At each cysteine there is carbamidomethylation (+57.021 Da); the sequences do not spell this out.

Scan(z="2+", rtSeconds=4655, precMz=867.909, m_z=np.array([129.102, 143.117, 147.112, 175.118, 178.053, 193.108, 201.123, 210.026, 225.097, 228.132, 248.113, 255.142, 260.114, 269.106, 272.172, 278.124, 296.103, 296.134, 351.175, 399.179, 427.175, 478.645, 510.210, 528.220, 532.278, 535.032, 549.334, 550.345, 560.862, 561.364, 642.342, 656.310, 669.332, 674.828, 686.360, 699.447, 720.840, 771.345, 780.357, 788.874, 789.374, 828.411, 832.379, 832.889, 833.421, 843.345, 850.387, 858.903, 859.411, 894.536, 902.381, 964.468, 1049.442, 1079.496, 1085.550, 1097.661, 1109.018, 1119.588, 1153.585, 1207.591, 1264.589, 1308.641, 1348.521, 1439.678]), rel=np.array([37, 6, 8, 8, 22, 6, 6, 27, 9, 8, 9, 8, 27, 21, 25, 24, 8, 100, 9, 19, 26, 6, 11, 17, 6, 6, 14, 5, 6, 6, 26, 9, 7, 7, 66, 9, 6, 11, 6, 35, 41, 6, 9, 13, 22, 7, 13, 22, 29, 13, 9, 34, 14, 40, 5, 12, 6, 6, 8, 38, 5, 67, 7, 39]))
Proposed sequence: ASHMTKDMFPGPYPR, 0.99
Modified residues: none
Formula: C77H115N21O21S2
Theoretical neutral mass: 1733.8018 Da
Source protein: NADH dehydrogenase [ubiquinone] 1 beta subcomplex subunit 8, mitochondrial (NDUFB8, O95169)
Protein's organism: Homo sapiens
Specificity: one end was not made by the enzyme
Order taken from the database: P10-G11, P12-Y13
Annotated peaks: 175.118 is y(1), 225.097 is internal-SH, 255.142 is y(2)-NH3, 269.106 is internal-HM, 272.172 is y(2), 278.124 is b(3)-H2O, 296.134 is b(3), 399.179 is a(4), 427.175 is b(4), 510.210 is b(5)-H2O, 528.220 is b(5), 532.278 is y(4), 656.310 is b(6), 669.332 is y(6)-NH3, 686.360 is y(6), 771.345 is b(7), 780.357 is y(13)-NH3++, 788.874 is y(13)++, 789.374 is y(13)++ isotope, 832.379 is y(14)++, 833.421 is y(7), 858.903 is parent-H2O++, 859.411 is parent-H2O++ isotope, 902.381 is b(8), 964.468 is y(8), 1049.442 is b(9), 1079.496 is y(9), 1207.591 is y(10), 1308.641 is y(11), 1439.678 is y(12)

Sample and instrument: Organisms in this study: Homo sapiens and Mus musculus. Digestion enzyme: trypsin. Recorded on Q Exactive.